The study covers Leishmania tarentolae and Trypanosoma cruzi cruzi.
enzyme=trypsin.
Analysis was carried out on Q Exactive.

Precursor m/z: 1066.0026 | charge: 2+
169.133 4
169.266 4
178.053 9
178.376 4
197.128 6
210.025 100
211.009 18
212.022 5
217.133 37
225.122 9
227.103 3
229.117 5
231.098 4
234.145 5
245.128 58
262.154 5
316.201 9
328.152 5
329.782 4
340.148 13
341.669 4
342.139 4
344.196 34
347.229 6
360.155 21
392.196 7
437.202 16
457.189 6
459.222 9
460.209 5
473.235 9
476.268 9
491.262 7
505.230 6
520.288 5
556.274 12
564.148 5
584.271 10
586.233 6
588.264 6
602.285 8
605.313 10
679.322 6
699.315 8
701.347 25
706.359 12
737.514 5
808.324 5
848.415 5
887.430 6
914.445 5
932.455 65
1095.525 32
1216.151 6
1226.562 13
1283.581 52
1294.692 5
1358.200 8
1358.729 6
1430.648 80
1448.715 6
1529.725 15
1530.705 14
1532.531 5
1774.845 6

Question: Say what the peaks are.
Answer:
m/z 217.13: internal PF-CO
m/z 225.12: b2-H2O
m/z 227.10: internal PE
m/z 229.12: internal LD
m/z 231.10: internal ET
m/z 234.15: y2
m/z 245.13: internal PF
m/z 328.15: internal PET
m/z 340.15: b3-H2O
m/z 344.20: internal PFV
m/z 347.23: y3
m/z 360.16: internal DPF
m/z 437.20: b4-H2O
m/z 457.19: internal PETE
m/z 459.22: internal DPFV
m/z 473.24: internal LDPF
m/z 476.27: y4
m/z 491.26: internal PFVF
m/z 584.27: b5-H2O
m/z 586.23: internal PETEE
m/z 602.29: b5
m/z 605.31: y5
m/z 679.32: internal PFVFGM
m/z 699.32: internal PETEEL
m/z 701.35: b6
m/z 706.36: y6
m/z 848.42: b7
m/z 887.43: y15++
m/z 914.45: y8-H2O
m/z 932.46: y8
m/z 1095.53: y9
m/z 1226.56: y10
m/z 1283.58: y11
m/z 1430.65: y12
m/z 1529.73: y13

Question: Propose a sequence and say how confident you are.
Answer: ELDPFVFGMYPETEELSK
Confidence: near certain
Could also be: none

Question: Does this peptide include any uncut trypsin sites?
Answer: None present.

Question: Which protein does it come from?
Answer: Large ribosomal subunit protein uL4m (ECC02_002975, A0A7J6YCQ1, Trypanosoma cruzi), residues 129 to 146 (not unique: other genes encoding it, 3).

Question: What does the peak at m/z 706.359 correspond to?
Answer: Identity of m/z 706.359: y6 - the last 6 residues (TEELSK), charge 1+.

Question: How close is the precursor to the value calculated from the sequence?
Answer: Since the calculated m/z is 1066.0006, the error works out to +1.8 ppm.